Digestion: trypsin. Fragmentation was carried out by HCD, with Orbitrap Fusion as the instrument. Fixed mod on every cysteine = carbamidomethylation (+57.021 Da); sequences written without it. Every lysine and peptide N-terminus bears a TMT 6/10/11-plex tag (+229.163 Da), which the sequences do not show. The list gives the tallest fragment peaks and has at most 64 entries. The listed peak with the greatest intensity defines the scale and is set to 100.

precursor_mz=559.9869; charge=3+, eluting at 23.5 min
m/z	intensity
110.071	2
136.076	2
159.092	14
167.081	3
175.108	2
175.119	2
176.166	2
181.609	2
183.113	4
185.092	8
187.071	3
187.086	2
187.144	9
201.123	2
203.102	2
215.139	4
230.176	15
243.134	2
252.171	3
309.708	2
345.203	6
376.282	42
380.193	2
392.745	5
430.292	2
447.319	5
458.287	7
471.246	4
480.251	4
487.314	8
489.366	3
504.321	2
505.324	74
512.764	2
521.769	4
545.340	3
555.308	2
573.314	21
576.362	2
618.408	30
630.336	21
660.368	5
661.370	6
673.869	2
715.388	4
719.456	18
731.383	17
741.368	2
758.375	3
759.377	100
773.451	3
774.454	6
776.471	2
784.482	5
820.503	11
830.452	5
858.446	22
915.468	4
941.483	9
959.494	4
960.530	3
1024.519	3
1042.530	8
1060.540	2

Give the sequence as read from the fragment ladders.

Since the precursor at m/z 559.9869 has charge 3+, its neutral mass is 1676.939 Da.

The y series is read from the C-terminus and starts from water plus a proton (19.018):
y1 376.282: +357.264 = K(+229.16)
y2 505.324: +129.042 = E
y3 618.408: +113.084 = L/I
y4 719.456: +101.048 = T
y5 820.503: +101.047 = T
From the last y ion to the intact peptide (MH+): 857.44 = an unread stretch

b ions read from the N-terminal end; the starting point is a proton (1.007):
b1 345.203: +344.196 = D with the terminal +229.16
b2 458.287: +113.084 = L/I
b3 573.314: +115.027 = D
b4 630.336: +57.022 = G
b5 759.377: +129.041 = E
b6 858.446: +99.069 = V
b7 959.494: +101.048 = T
b8 1060.540: +101.046 = T
From the last b ion to the whole peptide (MH+ - H2O): 599.40 = an unread stretch

The sequence assigned to this spectrum is DIDGEVTTLEK, and its computed mass is 1676.924 Da. Telling L from I takes more than these masses.

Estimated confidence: very strong, 99%
Matched peaks:
175.108: internal-TT-CO
183.113: internal-VT-H2O
185.092: internal-TT-H2O
187.071: internal-GE
187.144: internal-TL-CO
201.123: internal-VT
203.102: internal-TT
215.139: internal-TL
243.134: internal-LE
309.708: y3++
345.203: b1
376.282: y1
430.292: a2
458.287: b2
487.314: y2-H2O
505.324: y2
555.308: b3-H2O
573.314: b3
618.408: y3
630.336: b4
719.456: y4
731.383: a5
741.368: b5-H2O
759.377: b5
820.503: y5
830.452: a6
858.446: b6
941.483: b7-H2O
959.494: b7
1042.530: b8-H2O
1060.540: b8